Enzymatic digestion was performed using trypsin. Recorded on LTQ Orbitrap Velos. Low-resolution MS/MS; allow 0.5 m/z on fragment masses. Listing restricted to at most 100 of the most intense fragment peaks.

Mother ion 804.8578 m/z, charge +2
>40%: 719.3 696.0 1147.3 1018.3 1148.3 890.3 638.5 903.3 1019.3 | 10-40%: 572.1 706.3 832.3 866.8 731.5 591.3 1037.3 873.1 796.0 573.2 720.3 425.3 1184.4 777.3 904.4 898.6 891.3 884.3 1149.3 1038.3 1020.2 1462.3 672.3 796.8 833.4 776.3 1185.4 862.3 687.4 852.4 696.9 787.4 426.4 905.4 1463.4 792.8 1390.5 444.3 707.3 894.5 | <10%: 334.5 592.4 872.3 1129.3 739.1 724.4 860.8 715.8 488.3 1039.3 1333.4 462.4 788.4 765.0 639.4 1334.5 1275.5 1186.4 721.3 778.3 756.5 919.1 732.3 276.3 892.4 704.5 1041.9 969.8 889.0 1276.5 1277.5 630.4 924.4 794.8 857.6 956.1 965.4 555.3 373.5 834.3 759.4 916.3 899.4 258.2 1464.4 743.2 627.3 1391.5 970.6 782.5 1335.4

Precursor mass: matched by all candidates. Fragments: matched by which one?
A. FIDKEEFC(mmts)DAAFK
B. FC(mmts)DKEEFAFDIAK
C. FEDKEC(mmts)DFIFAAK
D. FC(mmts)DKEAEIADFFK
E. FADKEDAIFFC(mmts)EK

E, FADKEDAIFFC(mmts)EK. The b and y ions that match come to 3 for A, 5 for B, 4 for C, 3 for D and 23 for E.

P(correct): 0.99
Ion assignments:
* 719.3 = y5
* 696.0 = y11 2+
* 1147.3 = y9
* 1018.3 = y8
* 1148.3 = y9 iso1
* 890.3 = b8
* 638.5 = y10 2+
* 903.3 = y7
* 1019.3 = y8 iso1
* 572.1 = y4
* 706.3 = b6
* 832.3 = y6
* 731.5 = y12 2+
* 591.3 = b5
* 1037.3 = b9
* 796.0 = p-H2O 2+
* 720.3 = y5 iso1
* 425.3 = y3
* 1184.4 = b10
* 777.3 = b7
* 904.4 = y7 iso1
* 891.3 = b8 iso1
* 1038.3 = b9 iso1
* 833.4 = y6 iso1
* 1185.4 = b10 iso1
* 862.3 = a8
* 1390.5 = y11
* 444.3 = b4-H2O
* 707.3 = b6 iso1
* 592.4 = b5 iso1
* 872.3 = b8-H2O
* 1129.3 = y9-H2O
* 1333.4 = b11
* 1334.5 = b11 iso1
* 1275.5 = y10
* 778.3 = b7 iso1
* 276.3 = y2
* 1276.5 = y10 iso1
* 759.4 = b7-H2O
* 258.2 = y2-H2O
* 1391.5 = y11 iso1